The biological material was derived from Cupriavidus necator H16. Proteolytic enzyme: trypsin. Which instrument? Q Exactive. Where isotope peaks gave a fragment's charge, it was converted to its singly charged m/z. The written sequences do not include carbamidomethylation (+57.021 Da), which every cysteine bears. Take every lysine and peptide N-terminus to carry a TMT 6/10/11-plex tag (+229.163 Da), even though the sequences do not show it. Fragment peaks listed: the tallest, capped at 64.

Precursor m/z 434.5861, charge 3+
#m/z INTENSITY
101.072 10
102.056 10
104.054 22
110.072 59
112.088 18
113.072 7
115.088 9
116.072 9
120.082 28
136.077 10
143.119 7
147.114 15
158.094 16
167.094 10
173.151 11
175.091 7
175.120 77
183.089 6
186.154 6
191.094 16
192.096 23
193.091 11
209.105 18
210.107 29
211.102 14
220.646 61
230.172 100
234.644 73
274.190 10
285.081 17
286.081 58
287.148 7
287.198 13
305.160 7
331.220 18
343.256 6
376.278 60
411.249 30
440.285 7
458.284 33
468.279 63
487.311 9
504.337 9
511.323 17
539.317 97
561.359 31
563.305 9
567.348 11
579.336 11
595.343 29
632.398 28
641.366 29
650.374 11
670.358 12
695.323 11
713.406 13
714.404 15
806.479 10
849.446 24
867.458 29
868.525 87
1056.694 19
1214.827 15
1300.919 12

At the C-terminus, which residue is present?
Lysine, written K.

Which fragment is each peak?
376.28 [y1], 504.34 [y2], 561.36 [y3], 632.40 [y4], 331.22 [b1], 468.28 [b2], 234.64 [b2++], 539.32 [b3], 670.36 [b4], 487.31 [y2-NH3], 440.29 [a2], 511.32 [a3], 101.07 [Q immonium], 104.05 [M immonium], 110.07 [H immonium], 230.17 [intact tag]

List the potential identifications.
{"THAMAGQK": "confident, 99%"}

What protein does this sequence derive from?
Phosphogluconate dehydratase (edd2, Q0JY25), residues 29 to 36.